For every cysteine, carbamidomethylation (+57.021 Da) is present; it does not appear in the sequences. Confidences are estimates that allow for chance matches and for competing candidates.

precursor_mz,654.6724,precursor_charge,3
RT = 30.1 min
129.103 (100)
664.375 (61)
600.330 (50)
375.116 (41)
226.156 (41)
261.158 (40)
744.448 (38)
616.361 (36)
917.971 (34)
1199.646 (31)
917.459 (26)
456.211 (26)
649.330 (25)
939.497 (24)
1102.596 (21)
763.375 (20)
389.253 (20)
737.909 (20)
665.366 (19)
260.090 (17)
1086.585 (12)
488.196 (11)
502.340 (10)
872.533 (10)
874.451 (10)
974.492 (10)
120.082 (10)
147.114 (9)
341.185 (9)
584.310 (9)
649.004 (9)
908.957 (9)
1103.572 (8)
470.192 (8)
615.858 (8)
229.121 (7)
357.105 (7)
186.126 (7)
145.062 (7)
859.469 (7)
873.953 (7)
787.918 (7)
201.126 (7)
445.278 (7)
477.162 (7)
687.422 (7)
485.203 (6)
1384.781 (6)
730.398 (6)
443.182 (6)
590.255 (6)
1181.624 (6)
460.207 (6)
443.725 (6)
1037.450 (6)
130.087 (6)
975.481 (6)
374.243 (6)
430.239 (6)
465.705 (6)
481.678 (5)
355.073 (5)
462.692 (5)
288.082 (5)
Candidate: KSGDDLFPKDDKGNAIGGK (0.99)
Mods: none; Formula: C84H136N24O30; Mass error: +5.1 ppm; Intensity explained: 55%; Taxon: Homo sapiens
Labelled peaks: immonium F 120.082, y1-H2O 129.103, y1-NH3 130.087, y1 147.114, y2-H2O 186.126, SGD internal 260.090, y3 261.158, GDD internal 288.082, PKD internal 341.185, y4 374.243, SGDD internal 375.116, y9 2+ 430.239, y5 445.278, PKDD internal 456.211, b5-H2O 485.203, PKDDK internal 584.310, y12 2+ 600.330, parent-NH3 3+ 649.004, y14 2+ 730.398, y8 744.448, b7 763.375, y15 2+ 787.918, y9 859.469, y17 2+ 873.953, y17 2+ isotope 874.451, y18-NH3 2+ 908.957, y18 2+ 917.459, y10 974.492, y11 1102.596, y12-H2O 1181.624, y12 1199.646

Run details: The biological material was derived from Homo sapiens. Peptides were fragmented with HCD.